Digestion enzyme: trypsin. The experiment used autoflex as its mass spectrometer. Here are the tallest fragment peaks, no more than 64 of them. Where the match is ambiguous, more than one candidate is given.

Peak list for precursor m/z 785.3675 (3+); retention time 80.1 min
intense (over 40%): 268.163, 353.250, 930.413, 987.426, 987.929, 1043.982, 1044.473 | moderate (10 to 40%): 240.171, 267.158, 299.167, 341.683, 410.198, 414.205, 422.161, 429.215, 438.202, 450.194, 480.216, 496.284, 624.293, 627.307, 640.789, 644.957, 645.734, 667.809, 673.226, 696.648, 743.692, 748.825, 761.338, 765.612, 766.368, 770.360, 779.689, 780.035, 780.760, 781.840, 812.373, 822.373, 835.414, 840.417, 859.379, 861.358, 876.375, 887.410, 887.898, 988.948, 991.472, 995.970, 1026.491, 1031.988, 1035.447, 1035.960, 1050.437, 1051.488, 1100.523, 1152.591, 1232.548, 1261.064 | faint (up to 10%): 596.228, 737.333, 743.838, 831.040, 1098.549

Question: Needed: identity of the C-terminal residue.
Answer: Histidine, written H.

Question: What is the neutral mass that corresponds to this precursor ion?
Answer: 2353.081 Da, found by subtracting 1.00728 from the m/z and multiplying the difference by 3.

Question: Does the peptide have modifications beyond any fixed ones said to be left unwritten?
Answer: No, none.

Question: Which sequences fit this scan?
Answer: GPLINSEFYTGWLDHWGQPH (high)

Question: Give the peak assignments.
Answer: y4 = 438.20, y5 = 624.29, y6 = 761.34, y7 = 876.38, y10 = 1232.55, y12(2+) = 748.83, y13(2+) = 822.37, y15(2+) = 930.41, y16(2+) = 987.43, y17(2+) = 1043.98, y18(2+) = 1100.52, b3 = 268.16, b18(2+) = 1051.49, y17-17(2+) = 1035.45, b8-18 = 840.42, a3 = 240.17, p-17(3+) = 779.69, y16(2+) isotope = 987.93

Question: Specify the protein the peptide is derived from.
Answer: Beta-galactosidase (GLB1, P16278), residues 262 to 281.